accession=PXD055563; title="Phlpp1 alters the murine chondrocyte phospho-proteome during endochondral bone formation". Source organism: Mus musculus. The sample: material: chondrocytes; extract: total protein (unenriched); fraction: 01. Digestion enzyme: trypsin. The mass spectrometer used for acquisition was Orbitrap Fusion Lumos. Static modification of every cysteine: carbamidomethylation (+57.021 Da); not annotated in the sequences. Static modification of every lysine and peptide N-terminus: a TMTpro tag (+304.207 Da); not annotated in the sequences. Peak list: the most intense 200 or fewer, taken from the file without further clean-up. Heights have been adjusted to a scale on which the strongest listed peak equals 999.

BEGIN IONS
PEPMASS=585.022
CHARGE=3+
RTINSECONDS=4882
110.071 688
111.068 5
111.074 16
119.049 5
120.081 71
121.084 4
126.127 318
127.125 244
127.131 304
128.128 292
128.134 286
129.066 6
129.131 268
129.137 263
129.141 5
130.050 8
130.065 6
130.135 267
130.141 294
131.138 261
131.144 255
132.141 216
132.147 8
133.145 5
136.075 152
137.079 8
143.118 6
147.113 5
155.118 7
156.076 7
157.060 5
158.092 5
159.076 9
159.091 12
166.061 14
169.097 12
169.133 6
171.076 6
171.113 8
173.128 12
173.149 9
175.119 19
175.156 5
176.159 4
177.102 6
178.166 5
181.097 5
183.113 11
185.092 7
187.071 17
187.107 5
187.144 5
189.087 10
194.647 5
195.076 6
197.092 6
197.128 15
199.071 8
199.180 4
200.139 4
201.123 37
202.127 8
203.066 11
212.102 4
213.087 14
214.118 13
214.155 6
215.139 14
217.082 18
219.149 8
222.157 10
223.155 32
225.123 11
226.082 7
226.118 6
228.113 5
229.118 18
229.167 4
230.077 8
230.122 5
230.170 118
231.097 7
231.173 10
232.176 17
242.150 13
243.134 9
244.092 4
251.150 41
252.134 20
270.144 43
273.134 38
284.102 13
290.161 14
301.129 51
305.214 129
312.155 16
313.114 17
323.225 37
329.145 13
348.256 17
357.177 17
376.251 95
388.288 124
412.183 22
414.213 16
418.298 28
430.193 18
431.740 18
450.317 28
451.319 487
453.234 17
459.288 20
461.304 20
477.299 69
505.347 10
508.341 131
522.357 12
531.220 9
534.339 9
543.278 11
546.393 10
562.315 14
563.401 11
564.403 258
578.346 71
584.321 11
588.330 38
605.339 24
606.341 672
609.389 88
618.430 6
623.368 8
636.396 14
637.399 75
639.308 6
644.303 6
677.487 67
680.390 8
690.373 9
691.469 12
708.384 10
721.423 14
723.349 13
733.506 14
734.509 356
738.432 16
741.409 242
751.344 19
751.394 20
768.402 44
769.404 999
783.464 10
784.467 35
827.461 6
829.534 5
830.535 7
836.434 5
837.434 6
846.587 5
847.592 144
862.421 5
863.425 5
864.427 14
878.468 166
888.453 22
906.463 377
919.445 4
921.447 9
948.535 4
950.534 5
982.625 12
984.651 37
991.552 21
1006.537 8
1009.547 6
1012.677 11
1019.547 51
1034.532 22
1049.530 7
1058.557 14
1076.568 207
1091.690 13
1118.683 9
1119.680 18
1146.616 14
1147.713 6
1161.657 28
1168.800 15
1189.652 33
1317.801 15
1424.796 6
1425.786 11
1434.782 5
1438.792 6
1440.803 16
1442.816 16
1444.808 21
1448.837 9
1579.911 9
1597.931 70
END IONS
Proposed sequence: ATEYHLGLLK
Estimated confidence: high, 99%
Next best: n/a
PTMs: only the fixed ones; Elemental formula: C69[13C]14H135N15[15N]4O21; Monoisotopic mass: 1752.0431 Da; Bond coverage: 9 of 9; From protein: Developmentally-regulated GTP-binding protein 2 (Drg2, Q9QXB9); Protein positions: 22-31
What each peak is:
- Imm-H, 110.071
- Imm-H isotope, 111.074
- reporter ion, 126.127
- reporter ion, 127.125
- reporter ion, 127.131
- reporter ion, 128.128
- reporter ion, 128.134
- reporter ion, 129.131
- reporter ion, 129.137
- reporter ion, 129.141
- reporter ion, 130.135
- reporter ion, 130.141
- reporter ion, 131.138
- reporter ion, 131.144
- reporter ion, 132.141
- reporter ion, 132.147
- reporter ion, 133.145
- Imm-Y, 136.075
- Imm-Y isotope, 137.079
- internal LG-CO, 143.118
- internal LG, 171.113
- internal TE-H2O, 213.087
- internal HL-CO, 223.155
- internal TE, 231.097
- internal HL, 251.150
- internal YH-CO, 273.134
- internal YH, 301.129
- cleaved tag, 305.214
- a1, 348.256
- b1, 376.251
- internal YHL, 414.213
- y1, 451.319
- b2-H2O, 459.288
- b2, 477.299
- internal TEYH, 531.220
- y2-H2O, 546.393
- y2, 564.403
- a3, 578.346
- b3-H2O, 588.330
- b3, 606.341
- y3, 677.487
- y4, 734.509
- a4, 741.409
- b4-H2O, 751.394
- b4, 769.404
- y5, 847.592
- a5, 878.468
- b5-H2O, 888.453
- b5, 906.463
- y6, 984.651
- a6, 991.552
- b6, 1019.547
- b7-H2O, 1058.557
- b7, 1076.568
- y7, 1147.713
- a8, 1161.657
- b8, 1189.652